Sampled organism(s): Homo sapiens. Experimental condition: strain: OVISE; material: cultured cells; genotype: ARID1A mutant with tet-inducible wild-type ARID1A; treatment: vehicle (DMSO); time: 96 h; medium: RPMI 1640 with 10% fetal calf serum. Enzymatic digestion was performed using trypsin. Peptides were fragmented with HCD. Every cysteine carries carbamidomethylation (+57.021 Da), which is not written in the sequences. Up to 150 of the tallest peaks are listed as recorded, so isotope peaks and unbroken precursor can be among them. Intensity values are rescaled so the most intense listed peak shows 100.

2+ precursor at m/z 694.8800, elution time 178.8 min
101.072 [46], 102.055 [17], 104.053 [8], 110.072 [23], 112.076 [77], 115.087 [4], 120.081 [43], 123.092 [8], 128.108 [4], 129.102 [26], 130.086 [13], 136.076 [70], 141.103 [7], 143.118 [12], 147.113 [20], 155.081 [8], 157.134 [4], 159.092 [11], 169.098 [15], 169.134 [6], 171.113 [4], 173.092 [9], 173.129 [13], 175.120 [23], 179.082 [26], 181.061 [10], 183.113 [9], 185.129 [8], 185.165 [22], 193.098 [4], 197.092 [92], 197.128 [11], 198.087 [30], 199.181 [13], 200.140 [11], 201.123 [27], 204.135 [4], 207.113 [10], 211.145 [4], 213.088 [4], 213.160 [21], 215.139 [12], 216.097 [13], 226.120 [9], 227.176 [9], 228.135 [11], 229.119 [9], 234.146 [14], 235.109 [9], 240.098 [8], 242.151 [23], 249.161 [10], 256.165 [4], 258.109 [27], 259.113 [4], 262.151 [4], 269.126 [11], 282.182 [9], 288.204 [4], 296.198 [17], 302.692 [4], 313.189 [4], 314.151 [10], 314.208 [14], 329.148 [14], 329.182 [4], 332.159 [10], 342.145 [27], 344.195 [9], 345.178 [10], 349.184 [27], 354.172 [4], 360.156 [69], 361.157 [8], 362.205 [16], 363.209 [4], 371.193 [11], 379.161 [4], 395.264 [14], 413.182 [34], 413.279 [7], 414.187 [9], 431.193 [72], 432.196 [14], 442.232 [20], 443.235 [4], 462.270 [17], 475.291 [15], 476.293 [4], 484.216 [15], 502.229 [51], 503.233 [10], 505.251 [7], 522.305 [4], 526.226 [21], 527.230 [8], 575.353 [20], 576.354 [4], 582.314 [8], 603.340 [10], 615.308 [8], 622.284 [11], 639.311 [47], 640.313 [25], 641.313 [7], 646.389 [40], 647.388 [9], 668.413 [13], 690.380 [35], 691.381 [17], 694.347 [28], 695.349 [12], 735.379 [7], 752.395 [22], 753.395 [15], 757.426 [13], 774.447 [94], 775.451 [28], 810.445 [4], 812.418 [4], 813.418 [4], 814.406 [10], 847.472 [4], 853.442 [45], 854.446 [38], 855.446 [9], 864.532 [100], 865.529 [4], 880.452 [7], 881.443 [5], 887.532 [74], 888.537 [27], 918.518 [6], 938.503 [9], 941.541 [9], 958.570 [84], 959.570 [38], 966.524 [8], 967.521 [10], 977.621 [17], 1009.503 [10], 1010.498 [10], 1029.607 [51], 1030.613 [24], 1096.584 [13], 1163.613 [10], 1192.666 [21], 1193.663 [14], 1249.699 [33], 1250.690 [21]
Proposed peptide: [Acetyl]-PGYAAIQALLSSR, probability 99%
PTMs: acetylation on the N-terminus; Elemental formula: C62H101N17O19; Calculated mass: 1387.7460 Da; Share of listed intensity explained: 53%; Bonds covered: 12 of 12; Neutral mass: 1387.745 Da; Residues whose order the peaks leave open: none
Fragment ions:
101.072 → imm. Q
112.076 → a1
136.076 → imm. Y
157.134 → internal-AI-CO
169.098 → a2
173.129 → internal-LS-CO
175.120 → y1
179.082 → b2-H2O
183.113 → internal-LS-H2O
185.129 → internal-AI
197.092 → b2
199.181 → internal-LL-CO
201.123 → internal-LS
207.113 → internal-YA-CO
227.176 → internal-LL
235.109 → internal-YA
242.151 → internal-IQ
256.165 → internal-AAI
262.151 → y2
296.198 → internal-LLS-H2O
313.189 → internal-AIQ
314.208 → internal-LLS
332.159 → a3
342.145 → b3-H2O
349.184 → y3
360.156 → b3
361.157 → b3 iso1
413.182 → b4-H2O
414.187 → b4-H2O iso1
431.193 → b4
432.196 → b4 iso1
462.270 → y4
484.216 → b5-H2O
502.229 → b5
503.233 → b5 iso1
575.353 → y5
576.354 → y5 iso1
646.389 → y6
647.388 → y6 iso1
757.426 → y7-NH3
774.447 → y7
775.451 → y7 iso1
814.406 → b8
887.532 → y8
888.537 → y8 iso1
941.541 → y9-NH3
958.570 → y9
959.570 → y9 iso1
1029.607 → y10
1030.613 → y10 iso1
1192.666 → y11
1193.663 → y11 iso1
1249.699 → y12